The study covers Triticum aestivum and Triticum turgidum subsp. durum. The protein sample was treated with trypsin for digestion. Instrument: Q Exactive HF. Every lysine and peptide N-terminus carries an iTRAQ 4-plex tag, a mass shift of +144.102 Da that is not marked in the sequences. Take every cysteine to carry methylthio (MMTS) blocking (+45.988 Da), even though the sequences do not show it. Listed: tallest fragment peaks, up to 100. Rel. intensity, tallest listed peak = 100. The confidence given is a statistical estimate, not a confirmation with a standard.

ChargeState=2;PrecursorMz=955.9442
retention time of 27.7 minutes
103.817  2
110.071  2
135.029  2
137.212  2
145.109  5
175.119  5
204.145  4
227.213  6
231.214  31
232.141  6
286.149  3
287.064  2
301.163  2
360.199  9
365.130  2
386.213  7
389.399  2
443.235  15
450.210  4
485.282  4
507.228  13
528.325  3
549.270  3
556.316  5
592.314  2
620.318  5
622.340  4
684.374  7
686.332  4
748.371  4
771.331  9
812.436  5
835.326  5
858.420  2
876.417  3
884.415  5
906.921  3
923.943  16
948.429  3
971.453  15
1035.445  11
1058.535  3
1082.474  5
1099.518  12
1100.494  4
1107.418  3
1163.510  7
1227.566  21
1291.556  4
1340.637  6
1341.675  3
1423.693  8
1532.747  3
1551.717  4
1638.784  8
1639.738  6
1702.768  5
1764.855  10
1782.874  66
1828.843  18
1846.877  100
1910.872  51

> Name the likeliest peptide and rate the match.
SQM[Oxidation]LQQSICHVM[Oxidation]QR
Probability correct: 99%

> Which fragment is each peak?
mz,ion
175.12,y1
450.21,y3
549.27,y4
686.33,y5
835.33,y6
948.43,y7
1035.45,y8
1163.51,y9
1291.56,y10
1551.72,y12
232.14,b1
360.20,b2
507.23,b3
620.32,b4
748.37,b5
876.42,b6
286.15,y2-NH3
386.21,y3-CH4SO
485.28,y4-CH4SO
622.34,y5-CH4SO
771.33,y6-CH4SO
884.42,y7-CH4SO
971.45,y8-CH4SO
1227.57,y10-CH4SO
443.24,b3-CH4SO
556.32,b4-CH4SO
684.37,b5-CH4SO
812.44,b6-CH4SO
858.42,b6-H2O
1058.54,b8-H2O
204.15,a1
923.94,parent-CH4SO++
1910.87,parent
110.07,imm(H)
145.11,intact tag